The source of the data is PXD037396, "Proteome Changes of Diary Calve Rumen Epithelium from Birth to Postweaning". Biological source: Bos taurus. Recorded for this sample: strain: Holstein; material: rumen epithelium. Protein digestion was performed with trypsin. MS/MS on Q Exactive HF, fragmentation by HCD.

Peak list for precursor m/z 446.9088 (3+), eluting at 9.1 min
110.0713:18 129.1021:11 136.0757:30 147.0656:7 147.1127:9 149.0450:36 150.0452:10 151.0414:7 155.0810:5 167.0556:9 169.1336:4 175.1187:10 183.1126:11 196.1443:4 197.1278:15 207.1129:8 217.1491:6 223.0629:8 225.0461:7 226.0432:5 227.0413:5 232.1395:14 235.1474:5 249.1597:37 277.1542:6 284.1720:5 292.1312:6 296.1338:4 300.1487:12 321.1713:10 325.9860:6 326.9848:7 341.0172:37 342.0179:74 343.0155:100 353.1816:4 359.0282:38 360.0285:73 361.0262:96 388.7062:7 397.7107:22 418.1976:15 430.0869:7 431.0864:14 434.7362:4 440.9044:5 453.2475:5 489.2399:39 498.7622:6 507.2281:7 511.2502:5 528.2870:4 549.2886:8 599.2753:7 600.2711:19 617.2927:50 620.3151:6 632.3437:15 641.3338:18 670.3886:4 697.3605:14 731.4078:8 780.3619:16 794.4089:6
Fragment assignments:
147.11  y1
731.41  y6
434.74  y7(2+)
498.76  y9(2+)
549.29  y10(2+)
129.10  y1-18
453.25  b5-18
440.90  precursor-18(3+)
110.07  immonium H
Sequence: QITGAHNLQQTK
P(correct): 90%
Formula: C56H95N19O19; Theoretical neutral mass: 1337.7052 Da; Matched intensity: 7%; Taxon: Bos taurus; Neutral mass: 1337.705 Da